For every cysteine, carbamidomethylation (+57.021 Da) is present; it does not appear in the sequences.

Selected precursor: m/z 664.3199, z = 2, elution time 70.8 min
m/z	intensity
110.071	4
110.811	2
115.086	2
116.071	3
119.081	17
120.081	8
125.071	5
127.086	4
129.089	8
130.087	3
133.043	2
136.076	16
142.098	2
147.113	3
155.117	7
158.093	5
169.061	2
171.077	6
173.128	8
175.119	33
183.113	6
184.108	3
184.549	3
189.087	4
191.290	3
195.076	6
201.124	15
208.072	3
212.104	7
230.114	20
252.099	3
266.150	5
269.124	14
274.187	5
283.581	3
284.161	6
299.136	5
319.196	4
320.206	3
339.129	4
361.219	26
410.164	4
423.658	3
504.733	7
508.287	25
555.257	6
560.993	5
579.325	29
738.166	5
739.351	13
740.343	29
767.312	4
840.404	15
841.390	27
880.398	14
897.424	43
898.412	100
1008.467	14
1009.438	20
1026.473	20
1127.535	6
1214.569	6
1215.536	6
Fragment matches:
m/z 120.081: Imm-F
m/z 133.043: Imm-C(cam)
m/z 158.093: y1-NH3+
m/z 171.077: internal ST-H2O
m/z 173.128: a2+
m/z 175.119: y1+
m/z 183.113: b2-H2O+
m/z 189.087: internal ST
m/z 201.124: b2+
m/z 274.187: y2+
m/z 284.161: b3-H2O+
m/z 361.219: y3+
m/z 504.733: y9-H2O++
m/z 508.287: y4+
m/z 555.257: y10-H2O++
m/z 579.325: y5+
m/z 739.351: y6+
m/z 840.404: y7+
m/z 880.398: y8-NH3+
m/z 897.424: y8+
m/z 1008.467: y9-H2O+
m/z 1009.438: y9-NH3+
m/z 1026.473: y9+
ID: LSTQ[+0.9840]GTCAFSVR
Confidence: leaning, 75%

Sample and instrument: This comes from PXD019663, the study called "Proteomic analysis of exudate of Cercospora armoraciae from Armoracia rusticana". The sample derives from Cercospora armoraciae. Proteolysis was carried out with trypsin. Analysis was carried out on Orbitrap Fusion Lumos.